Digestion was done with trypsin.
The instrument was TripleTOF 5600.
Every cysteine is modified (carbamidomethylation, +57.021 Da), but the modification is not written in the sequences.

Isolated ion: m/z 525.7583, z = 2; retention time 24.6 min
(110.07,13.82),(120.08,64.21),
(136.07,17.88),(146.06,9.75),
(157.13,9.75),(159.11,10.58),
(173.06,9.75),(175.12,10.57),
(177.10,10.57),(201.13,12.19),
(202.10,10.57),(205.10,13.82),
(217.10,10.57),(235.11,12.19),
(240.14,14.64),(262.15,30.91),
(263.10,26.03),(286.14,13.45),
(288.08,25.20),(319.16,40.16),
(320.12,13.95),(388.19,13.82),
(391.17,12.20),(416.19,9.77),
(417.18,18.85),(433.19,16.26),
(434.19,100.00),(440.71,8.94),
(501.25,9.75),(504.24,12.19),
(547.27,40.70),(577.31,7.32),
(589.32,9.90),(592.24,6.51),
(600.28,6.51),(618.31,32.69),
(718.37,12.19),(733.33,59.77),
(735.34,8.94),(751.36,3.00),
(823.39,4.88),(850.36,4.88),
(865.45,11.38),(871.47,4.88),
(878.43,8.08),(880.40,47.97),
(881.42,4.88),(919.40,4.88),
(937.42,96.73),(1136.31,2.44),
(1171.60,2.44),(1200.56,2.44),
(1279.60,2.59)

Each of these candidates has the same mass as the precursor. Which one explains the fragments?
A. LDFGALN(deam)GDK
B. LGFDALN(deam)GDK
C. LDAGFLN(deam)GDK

Selected: B, LGFDALN(deam)GDK.

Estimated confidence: near certain, 99%
Annotated peaks:
120.08	Imm-F
173.06	N(deam)G internal
177.10	GF-CO internal
205.10	GF internal
288.08	N(deam)GD internal
319.16	y3
320.12	GFD internal
434.19	y4
440.71	y8²⁺
504.24	b5
547.27	y5
618.31	y6
733.33	y7
880.40	y8
919.40	y9-H2O
937.42	y9